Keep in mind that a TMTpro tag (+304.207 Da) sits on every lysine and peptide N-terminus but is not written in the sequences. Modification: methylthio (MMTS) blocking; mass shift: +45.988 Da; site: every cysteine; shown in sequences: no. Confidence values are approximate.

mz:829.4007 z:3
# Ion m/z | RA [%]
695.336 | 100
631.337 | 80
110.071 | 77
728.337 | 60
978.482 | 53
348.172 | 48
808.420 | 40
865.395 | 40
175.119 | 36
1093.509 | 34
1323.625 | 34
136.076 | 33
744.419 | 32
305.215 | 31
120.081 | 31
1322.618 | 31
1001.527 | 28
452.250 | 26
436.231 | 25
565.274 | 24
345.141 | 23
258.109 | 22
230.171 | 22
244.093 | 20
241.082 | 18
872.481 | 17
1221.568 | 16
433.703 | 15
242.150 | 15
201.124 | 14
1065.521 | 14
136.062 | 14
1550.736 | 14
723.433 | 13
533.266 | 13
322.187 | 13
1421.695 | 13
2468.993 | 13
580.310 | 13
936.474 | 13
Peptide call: M[+15.9949]QDLQEVTQDLHYENFR
P(correct): 0.99
PTMs: oxidation on M1
Molecular formula: C101[13C]7H165N27[15N]2O36S
Calculated mass: 2485.1868 Da
Matched intensity: 87%
Backbone bonds with an ion: 16 of 16
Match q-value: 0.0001
Protein's organism: Homo sapiens
Annotation: {"175.119": "y1", "322.187": "y2", "436.231": "y3", "565.274": "y4", "728.337": "y5", "865.395": "y6", "978.482": "y7", "1093.509": "y8", "1221.568": "y9", "1322.618": "y10", "1421.695": "y11", "1550.736": "y12", "452.250": "b1", "580.310": "b2", "695.336": "b3", "808.420": "b4", "936.474": "b5", "1065.521": "b6", "631.337": "b3-CH4SO", "744.419": "b4-CH4SO", "872.481": "b5-CH4SO", "1001.527": "b6-CH4SO", "201.124": "VT internal", "242.150": "LQ internal", "244.093": "QD internal", "258.109": "QE internal", "345.141": "TQD internal", "110.071": "immonium H", "120.081": "immonium F", "136.076": "immonium Y", "305.215": "tag ion", "1323.625": "y10 M+1"}

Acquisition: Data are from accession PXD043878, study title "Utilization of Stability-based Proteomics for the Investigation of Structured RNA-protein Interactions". Origin (species): Homo sapiens. Experimental condition: strain: LNCaP; material: nuclear lysate. For digestion, trypsin was used. Instrument used: Orbitrap Exploris 480. Fragmentation used: HCD.